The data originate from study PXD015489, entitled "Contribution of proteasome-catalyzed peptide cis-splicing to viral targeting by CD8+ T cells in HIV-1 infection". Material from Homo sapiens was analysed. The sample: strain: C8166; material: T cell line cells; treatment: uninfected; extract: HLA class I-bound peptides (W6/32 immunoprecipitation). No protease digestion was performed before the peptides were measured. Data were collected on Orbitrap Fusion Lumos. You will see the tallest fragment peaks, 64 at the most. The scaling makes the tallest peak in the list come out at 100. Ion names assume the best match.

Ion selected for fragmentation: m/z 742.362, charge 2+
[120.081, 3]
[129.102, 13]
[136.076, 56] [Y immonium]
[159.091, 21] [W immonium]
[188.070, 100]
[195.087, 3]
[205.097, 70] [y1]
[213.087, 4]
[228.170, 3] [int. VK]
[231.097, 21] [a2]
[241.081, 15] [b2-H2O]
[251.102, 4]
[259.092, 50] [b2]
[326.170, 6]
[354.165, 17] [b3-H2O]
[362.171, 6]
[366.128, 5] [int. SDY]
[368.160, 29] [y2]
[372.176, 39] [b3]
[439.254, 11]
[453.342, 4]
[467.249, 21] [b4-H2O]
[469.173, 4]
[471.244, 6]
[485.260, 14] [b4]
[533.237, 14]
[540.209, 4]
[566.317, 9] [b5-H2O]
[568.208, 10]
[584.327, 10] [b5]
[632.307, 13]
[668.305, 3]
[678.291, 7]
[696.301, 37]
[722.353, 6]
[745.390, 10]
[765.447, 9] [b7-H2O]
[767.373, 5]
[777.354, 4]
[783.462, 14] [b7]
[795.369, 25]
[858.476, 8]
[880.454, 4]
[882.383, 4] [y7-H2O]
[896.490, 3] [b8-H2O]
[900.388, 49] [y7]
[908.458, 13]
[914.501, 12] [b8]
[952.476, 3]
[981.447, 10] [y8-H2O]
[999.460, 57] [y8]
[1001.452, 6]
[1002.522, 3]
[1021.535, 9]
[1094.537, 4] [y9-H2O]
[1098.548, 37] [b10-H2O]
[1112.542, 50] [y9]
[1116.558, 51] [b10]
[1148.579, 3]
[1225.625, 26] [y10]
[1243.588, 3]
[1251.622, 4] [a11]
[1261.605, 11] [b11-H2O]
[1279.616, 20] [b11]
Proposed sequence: EEIIVKAMSDYW, probability 0.99
Chemical formula: C68H102N14O21S | Monoisotopic mass: 1482.7065 Da | Intensity explained: 68% | Bond coverage: 8 of 11 | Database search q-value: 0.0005 | Species: Homo sapiens | Precursor neutral mass: 1482.709 Da